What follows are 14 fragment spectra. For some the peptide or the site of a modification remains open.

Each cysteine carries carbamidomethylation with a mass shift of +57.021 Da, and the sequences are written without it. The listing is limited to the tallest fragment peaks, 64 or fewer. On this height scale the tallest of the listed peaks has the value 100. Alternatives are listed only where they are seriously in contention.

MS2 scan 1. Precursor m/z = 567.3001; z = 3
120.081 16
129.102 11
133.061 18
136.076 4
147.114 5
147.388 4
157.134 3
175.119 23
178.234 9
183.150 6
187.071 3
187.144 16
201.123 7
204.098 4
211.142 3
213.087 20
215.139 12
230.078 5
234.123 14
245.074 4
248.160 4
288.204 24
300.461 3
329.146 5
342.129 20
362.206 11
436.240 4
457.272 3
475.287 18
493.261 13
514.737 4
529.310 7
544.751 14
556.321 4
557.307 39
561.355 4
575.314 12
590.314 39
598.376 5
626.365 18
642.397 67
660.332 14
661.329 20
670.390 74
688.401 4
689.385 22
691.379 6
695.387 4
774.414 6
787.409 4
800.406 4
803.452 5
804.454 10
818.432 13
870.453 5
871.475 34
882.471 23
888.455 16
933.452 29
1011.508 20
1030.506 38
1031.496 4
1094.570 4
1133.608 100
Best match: ALRDTLPN(deam)EVDLNTK
Posterior probability: 99%
Other candidates: none close
Elemental formula: C72H122N20O27; Matched intensity: 49%; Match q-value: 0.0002
Peak assignments:
m/z 670.390: b6
m/z 642.397: a6
m/z 590.314: y5
m/z 557.307: b5
m/z 1030.506: y9
m/z 933.452: y8
m/z 882.471: b8
m/z 689.385: y6
m/z 342.129: PN(deam)E internal
m/z 1011.508: b9
m/z 661.329: b12-NH3^2
m/z 475.287: y4
m/z 818.432: y7
m/z 362.206: y3
m/z 129.102: y1-H2O
m/z 529.310: a5
m/z 147.114: y1
m/z 800.406: y7-H2O
m/z 248.160: y2
m/z 457.272: y4-H2O
m/z 157.134: a2

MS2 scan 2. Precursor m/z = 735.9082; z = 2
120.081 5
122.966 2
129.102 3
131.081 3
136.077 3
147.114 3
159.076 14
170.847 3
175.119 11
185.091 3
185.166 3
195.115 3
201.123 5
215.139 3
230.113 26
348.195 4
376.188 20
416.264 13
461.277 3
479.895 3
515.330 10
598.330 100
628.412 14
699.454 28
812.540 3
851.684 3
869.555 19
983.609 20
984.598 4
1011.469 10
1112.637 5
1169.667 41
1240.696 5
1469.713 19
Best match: SAAAGENGLALVQIR at M+1
Posterior probability: 99%
Other candidates: none close
Elemental formula: C62H108N20O21; Matched intensity: 51%; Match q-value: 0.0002
Peak assignments:
m/z 1169.667: y11
m/z 699.454: y6
m/z 230.113: b3
m/z 983.609: y9
m/z 869.555: y8
m/z 159.076: b2
m/z 628.412: y5
m/z 416.264: y3
m/z 175.119: y1
m/z 515.330: y4
m/z 1112.637: y10
m/z 1240.696: y12
m/z 812.540: y7
m/z 131.081: a2

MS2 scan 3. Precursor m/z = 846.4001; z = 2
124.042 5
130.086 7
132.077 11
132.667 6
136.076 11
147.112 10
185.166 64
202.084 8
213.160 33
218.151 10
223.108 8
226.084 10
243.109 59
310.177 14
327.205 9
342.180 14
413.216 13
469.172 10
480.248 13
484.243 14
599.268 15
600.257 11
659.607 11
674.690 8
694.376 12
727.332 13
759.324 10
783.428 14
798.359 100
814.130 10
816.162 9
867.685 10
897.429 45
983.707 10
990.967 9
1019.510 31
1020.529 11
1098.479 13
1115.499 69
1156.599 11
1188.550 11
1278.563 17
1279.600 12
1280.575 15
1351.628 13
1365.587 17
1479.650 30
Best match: VLNSYW(diox)VAQDSSYK
Posterior probability: 90%
Other candidates: none close
Elemental formula: C76H110N18O26; Matched intensity: 58%; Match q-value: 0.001
Peak assignments:
m/z 798.359: y7
m/z 1115.499: y9
m/z 185.166: a2
m/z 897.429: y8
m/z 213.160: b2
m/z 1479.650: y12
m/z 1365.587: y11
m/z 1278.563: y10
m/z 599.268: y5
m/z 310.177: y2
m/z 484.243: y4
m/z 1098.479: y9-NH3
m/z 727.332: y6
m/z 136.076: imm Y
m/z 469.172: SYW(diox) internal
m/z 147.112: y1
m/z 327.205: b3
m/z 202.084: NS internal
m/z 130.086: y1-NH3

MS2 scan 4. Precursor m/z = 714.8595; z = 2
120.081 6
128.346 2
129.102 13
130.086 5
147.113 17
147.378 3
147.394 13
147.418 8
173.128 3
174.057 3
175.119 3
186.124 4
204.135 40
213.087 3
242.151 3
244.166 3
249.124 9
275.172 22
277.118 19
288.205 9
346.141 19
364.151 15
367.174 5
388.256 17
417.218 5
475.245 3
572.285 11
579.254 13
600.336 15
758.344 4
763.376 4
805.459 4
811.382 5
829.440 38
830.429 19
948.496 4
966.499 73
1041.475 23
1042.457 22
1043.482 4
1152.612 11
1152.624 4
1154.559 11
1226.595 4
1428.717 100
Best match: FESVHGTAPDIAGK
Posterior probability: 99%
Other candidates: none close
Elemental formula: C63H97N17O21; Matched intensity: 78%; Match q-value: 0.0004
Peak assignments:
m/z 1428.717: prec
m/z 966.499: y10
m/z 204.135: y2
m/z 829.440: y9
m/z 1041.475: b10
m/z 275.172: y3
m/z 277.118: b2
m/z 346.141: b3-H2O
m/z 388.256: y4
m/z 147.113: y1
m/z 364.151: b3
m/z 600.336: y6
m/z 129.102: y1-H2O
m/z 1154.559: b11
m/z 1152.612: y12
m/z 249.124: a2
m/z 120.081: imm F
m/z 367.174: HGTA internal
m/z 130.086: y1-NH3
m/z 811.382: b8-H2O
m/z 186.124: y2-H2O
m/z 758.344: b7
m/z 948.496: y10-H2O
m/z 475.245: y10-NH3^2
m/z 242.151: IAG internal
m/z 213.087: PD internal

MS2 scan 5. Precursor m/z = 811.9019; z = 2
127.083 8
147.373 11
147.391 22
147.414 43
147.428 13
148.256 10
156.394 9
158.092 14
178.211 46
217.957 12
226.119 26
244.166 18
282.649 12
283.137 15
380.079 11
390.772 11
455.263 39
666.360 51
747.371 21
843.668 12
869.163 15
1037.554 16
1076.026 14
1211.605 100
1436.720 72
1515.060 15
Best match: NAPQSSGNSLPNPNPK at M+1
Posterior probability: 90%
Other candidates: none close
Elemental formula: C67H108N22O25; Matched intensity: 50%; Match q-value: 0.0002
Peak assignments:
m/z 1211.605: y12
m/z 1436.720: y14
m/z 666.360: y6
m/z 455.263: y4
m/z 226.119: PQ internal
m/z 244.166: y2
m/z 158.092: a2

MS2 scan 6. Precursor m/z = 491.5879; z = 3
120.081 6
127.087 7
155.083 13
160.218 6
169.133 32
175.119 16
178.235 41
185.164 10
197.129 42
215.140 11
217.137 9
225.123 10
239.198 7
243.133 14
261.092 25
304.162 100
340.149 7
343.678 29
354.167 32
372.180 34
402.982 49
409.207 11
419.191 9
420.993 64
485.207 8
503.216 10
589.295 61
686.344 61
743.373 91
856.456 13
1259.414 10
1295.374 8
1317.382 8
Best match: EIEMLLGPVADER at M+1
Posterior probability: 99%
Other candidates: none close
Elemental formula: C63H106N16O22S; Matched intensity: 72%; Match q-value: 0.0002
Peak assignments:
m/z 304.162: y2
m/z 743.373: y7
m/z 686.344: y6
m/z 589.295: y5
m/z 197.129: PV internal
m/z 372.180: b3
m/z 169.133: PV-CO internal
m/z 354.167: b3-H2O
m/z 343.678: y6^2
m/z 261.092: EM internal
m/z 175.119: y1
m/z 243.133: b2
m/z 155.083: GP internal
m/z 856.456: y8
m/z 215.140: a2
m/z 503.216: b4
m/z 225.123: b2-H2O
m/z 419.191: y3
m/z 485.207: b4-H2O
m/z 127.087: GP-CO internal

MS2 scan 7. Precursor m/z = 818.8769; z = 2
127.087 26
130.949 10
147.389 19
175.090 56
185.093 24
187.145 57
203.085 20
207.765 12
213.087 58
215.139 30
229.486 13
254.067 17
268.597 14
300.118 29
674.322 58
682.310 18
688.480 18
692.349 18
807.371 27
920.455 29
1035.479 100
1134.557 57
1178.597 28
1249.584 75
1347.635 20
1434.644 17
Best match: AMSPDVDLDESITDK at M+1
Posterior probability: 99%
Other candidates: none close
Elemental formula: C67H110N16O29S; Matched intensity: 75%; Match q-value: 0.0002
Peak assignments:
m/z 1035.479: y9
m/z 1249.584: y11
m/z 674.322: y6-H2O
m/z 213.087: PD internal
m/z 1134.557: y10
m/z 187.145: IT-CO internal
m/z 175.090: a2
m/z 215.139: IT internal
m/z 300.118: SPD internal
m/z 920.455: y8
m/z 807.371: y7
m/z 185.093: SP internal
m/z 203.085: b2
m/z 692.349: y6

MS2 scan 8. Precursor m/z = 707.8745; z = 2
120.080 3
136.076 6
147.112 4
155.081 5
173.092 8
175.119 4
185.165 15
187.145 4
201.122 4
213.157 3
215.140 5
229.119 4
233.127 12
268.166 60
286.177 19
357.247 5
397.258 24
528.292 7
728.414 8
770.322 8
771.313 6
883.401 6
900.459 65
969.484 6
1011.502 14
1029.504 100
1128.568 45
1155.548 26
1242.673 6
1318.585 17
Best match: ATLVEGDTVMHLK at M+1
Posterior probability: 99%
Other candidates: none close
Elemental formula: C61H104N16O20S; Matched intensity: 75%; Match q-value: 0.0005
Peak assignments:
m/z 1029.504: y9
m/z 900.459: y8
m/z 268.166: b3-H2O
m/z 1128.568: y10
m/z 397.258: y3
m/z 286.177: b3
m/z 1011.502: y9-H2O
m/z 173.092: b2
m/z 728.414: y6
m/z 528.292: y4
m/z 155.081: b2-H2O
m/z 215.140: TL internal
m/z 201.122: TV internal
m/z 229.119: VE internal
m/z 147.112: y1
m/z 187.145: TL-CO internal

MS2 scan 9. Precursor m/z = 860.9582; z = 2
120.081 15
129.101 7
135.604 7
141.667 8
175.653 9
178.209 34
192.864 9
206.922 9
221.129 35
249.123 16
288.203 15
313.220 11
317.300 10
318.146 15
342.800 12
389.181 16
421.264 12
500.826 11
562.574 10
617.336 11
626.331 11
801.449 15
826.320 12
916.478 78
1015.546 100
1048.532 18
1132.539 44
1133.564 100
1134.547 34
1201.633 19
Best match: TFSALSVVN(deam)LANNEIK
Posterior probability: 90%
Other candidates: none close
Elemental formula: C76H125N19O26; Matched intensity: 46%; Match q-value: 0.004
Peak assignments:
m/z 1015.546: y9
m/z 916.478: y8
m/z 221.129: a2
m/z 1201.633: y11
m/z 389.181: b4-H2O
m/z 249.123: b2
m/z 318.146: b3-H2O
m/z 801.449: y7
m/z 120.081: imm F
m/z 617.336: y5

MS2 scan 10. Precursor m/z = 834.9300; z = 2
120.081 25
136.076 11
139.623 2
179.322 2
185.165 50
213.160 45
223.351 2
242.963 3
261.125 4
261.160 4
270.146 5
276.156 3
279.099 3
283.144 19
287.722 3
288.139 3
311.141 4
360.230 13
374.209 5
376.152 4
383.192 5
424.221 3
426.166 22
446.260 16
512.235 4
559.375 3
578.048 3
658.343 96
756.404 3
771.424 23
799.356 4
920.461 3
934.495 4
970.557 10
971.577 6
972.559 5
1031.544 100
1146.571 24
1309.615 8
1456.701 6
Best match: VIFYDPYLPDGIEK
Posterior probability: 99%
Other candidates: none close
Elemental formula: C81H117N15O23; Matched intensity: 88%; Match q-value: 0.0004
Peak assignments:
m/z 1031.544: y9
m/z 658.343: y6
m/z 185.165: a2
m/z 213.160: b2
m/z 120.081: imm F
m/z 1146.571: y10
m/z 771.424: y7
m/z 426.166: FYD internal
m/z 283.144: FY-CO internal
m/z 446.260: y4
m/z 360.230: b3
m/z 136.076: imm Y
m/z 1456.701: y12
m/z 383.192: LPDG internal
m/z 374.209: PYL internal
m/z 261.160: IF internal
m/z 512.235: PDGIE internal
m/z 311.141: FY internal
m/z 934.495: y8
m/z 261.125: PY internal
m/z 376.152: YDP internal
m/z 276.156: y2
m/z 424.221: IFY internal
m/z 279.099: YD internal

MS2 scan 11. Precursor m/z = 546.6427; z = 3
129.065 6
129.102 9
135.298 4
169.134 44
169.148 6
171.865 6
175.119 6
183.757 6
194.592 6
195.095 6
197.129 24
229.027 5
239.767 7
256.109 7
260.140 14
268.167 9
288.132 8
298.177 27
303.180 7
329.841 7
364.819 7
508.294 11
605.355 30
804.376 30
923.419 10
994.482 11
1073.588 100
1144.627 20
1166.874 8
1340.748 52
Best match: PVTPVAPGEGKPPVHR
Posterior probability: 90%
Other candidates: none close
Elemental formula: C74H120N22O20; Matched intensity: 65%; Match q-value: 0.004
Peak assignments:
m/z 1073.588: y10
m/z 1340.748: y13
m/z 169.134: a2
m/z 605.355: y5
m/z 298.177: b3
m/z 197.129: b2
m/z 1144.627: y11
m/z 268.167: PVA internal
m/z 303.180: y5^2
m/z 175.119: y1

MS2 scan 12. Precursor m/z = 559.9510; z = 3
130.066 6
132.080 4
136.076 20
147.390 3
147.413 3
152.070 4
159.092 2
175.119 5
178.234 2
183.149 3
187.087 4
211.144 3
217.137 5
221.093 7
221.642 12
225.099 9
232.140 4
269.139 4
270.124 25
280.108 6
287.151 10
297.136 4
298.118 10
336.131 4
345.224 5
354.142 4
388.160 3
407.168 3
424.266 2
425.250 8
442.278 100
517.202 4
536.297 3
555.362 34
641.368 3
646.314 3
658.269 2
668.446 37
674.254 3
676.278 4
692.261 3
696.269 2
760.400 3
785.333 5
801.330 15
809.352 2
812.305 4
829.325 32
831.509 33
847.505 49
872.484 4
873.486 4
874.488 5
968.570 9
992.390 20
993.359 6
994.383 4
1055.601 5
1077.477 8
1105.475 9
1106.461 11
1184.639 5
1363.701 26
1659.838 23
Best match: unassigned

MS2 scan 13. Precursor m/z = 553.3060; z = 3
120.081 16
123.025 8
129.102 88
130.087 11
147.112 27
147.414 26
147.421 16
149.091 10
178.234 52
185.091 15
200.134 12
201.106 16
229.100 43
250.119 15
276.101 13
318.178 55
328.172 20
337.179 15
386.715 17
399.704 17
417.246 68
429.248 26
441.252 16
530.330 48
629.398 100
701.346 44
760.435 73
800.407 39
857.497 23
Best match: VKDKDDVPMVLVGNK at M+1
Posterior probability: 99%
Other candidates: none close
Elemental formula: C72H125N19O23S; Matched intensity: 73%; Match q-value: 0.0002
Peak assignments:
m/z 629.398: y6
m/z 129.102: y1-H2O
m/z 760.435: y7
m/z 417.246: y4
m/z 318.178: y3
m/z 530.330: y5
m/z 701.346: b6
m/z 229.100: PM internal
m/z 800.407: b7
m/z 147.112: y1
m/z 429.248: y8^2
m/z 857.497: y8
m/z 441.252: PMVL internal
m/z 201.106: PM-CO internal
m/z 130.087: y1-NH3

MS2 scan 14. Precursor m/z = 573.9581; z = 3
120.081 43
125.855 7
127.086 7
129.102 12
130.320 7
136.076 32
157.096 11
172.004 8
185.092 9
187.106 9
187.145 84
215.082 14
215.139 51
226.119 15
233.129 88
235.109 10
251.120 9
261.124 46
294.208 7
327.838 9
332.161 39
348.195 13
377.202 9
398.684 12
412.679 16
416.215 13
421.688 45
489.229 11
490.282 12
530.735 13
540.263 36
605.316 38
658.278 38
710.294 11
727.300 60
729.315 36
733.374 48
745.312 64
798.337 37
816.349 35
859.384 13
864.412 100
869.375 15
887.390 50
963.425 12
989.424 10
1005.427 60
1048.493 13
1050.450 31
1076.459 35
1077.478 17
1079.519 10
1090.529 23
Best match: TLITSNPQMQDLMAR at M+1
Posterior probability: 90%
Other candidates: none close
Elemental formula: C71H123N21O24S2; Matched intensity: 24%; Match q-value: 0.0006
Peak assignments:
m/z 864.412: y7
m/z 187.145: a2
m/z 215.139: b2
m/z 733.374: y6
m/z 605.316: y5
m/z 416.215: ITSN internal
m/z 490.282: y4
m/z 377.202: y3

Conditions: The study covers Spodoptera frugiperda and Trichoplusia ni. Digestion: trypsin. Where isotope peaks gave a fragment's charge, it was converted to its singly charged m/z.